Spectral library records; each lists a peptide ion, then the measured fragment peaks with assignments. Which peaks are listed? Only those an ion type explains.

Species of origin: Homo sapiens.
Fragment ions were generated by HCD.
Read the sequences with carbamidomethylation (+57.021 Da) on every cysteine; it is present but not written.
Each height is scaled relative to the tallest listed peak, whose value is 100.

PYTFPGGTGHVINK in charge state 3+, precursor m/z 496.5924
110.0712 <5> [imm H]
120.0806 <16> [imm F]
129.1020 <16> [y1-H2O]
130.0859 <9> [y1-NH3]
136.0753 <54> [imm Y]
147.1123 <9> [y1]
221.1277 <34> [int(TF-CO)]
233.1277 <70> [a2]
244.1281 <4> [y2-NH3]
247.1068 <10> [int(YT-H2O)]
249.1232 <6> [int(TF)]
261.1222 <27> [b2]
261.1544 <20> [y2]
265.1175 <7> [int(YT)]
305.6852 <5> [y5²⁺]
344.1582 <9> [b3-H2O]
362.1701 <18> [b3]
374.2376 <11> [y3]
441.7402 <5> [y9²⁺]
473.3073 <8> [y4]
481.2610 <18> [y10-H2O²⁺]
490.2682 <100> [y10²⁺]
490.5859 <9> [p-H2O³⁺]
490.9198 <10> [p-NH3³⁺]
507.2300 <9> [int(PGGTGH)]
508.2306 <9> [b10²⁺]
509.2388 <11> [b4]
563.8026 <14> [y11²⁺]
606.2972 <14> [b5]
610.3624 <4> [y5]
667.3915 <7> [y6]
825.4518 <7> [y8]
882.4738 <21> [y9]
961.5131 <7> [y10-H2O]
979.5302 <45> [y10]
Match confidence: confident, 99%